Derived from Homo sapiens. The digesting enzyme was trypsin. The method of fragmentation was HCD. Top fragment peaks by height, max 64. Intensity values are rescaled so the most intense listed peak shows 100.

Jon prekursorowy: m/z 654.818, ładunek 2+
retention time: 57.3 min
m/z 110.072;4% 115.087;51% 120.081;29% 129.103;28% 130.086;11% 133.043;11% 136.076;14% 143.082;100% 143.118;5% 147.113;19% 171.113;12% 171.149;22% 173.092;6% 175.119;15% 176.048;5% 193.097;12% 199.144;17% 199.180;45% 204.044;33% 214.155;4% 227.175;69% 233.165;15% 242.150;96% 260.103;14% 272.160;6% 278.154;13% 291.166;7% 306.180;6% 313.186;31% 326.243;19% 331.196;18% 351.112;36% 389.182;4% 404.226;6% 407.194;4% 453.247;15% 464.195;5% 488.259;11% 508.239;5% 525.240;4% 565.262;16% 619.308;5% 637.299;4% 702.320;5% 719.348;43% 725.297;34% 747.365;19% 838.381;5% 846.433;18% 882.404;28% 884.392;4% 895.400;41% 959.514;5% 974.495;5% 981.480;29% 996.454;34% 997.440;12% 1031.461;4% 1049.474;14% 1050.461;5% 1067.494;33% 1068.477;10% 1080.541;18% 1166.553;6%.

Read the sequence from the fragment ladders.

The precursor has m/z 654.818 and charge 2+, which gives a neutral mass of 1307.621 Da.

y fragments, read from the C-terminus, starting with one water and one proton (19.018):
y1 147.113: +128.095 = K
y2 278.154: +131.041 = M
y3 407.194: +129.040 = E
y4 508.239: +101.045 = T
y5 565.262: +57.023 = G
y6 725.297: +160.035 = C(+57.02)
y7 838.381: +113.084 = L/I
y8 895.400: +57.019 = G
y9 996.454: +101.054 = T
y10 1067.494: +71.040 = A
y11 1166.553: +99.059 = V
Whole peptide (MH+) minus the last y ion: 142.08 = a gap consistent with A + A

b ladder, starting at 1.007 for a proton, read from the N-terminus:
b 143.082: +142.075 = a gap consistent with A + A
b 242.150: +99.068 = V
b 313.186: +71.036 = A

These steps get as far as <gap 142.075>VATGLC(+57.02)GTEMK, leaving the gaps open. Read L as L or I.

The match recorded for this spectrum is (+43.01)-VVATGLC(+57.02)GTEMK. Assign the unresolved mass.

142.075 Da is (+43.01)-V, whose residues add up to 142.074.
Total: 1307.621 Da calculated, 1307.621 Da from the precursor.

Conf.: 0.99
Ion assignments: 115.087 -> a1, 129.103 -> y1-H2O, 130.086 -> y1-NH3, 133.043 -> Imm-C(cam), 143.082 -> b1, 143.118 -> internal VA-CO, 147.113 -> y1, 171.113 -> internal VA, 173.092 -> internal AT, 214.155 -> a2, 242.150 -> b2, 272.160 -> internal VAT, 278.154 -> y2, 313.186 -> b3, 389.182 -> y3-H2O, 407.194 -> y3, 453.247 -> b5-H2O, 508.239 -> y4, 525.240 -> y10-H2O²⁺, 565.262 -> y5, 725.297 -> y6, 838.381 -> y7, 895.400 -> y8, 996.454 -> y9, 1049.474 -> y10-H2O, 1050.461 -> y10-NH3, 1067.494 -> y10, 1166.553 -> y11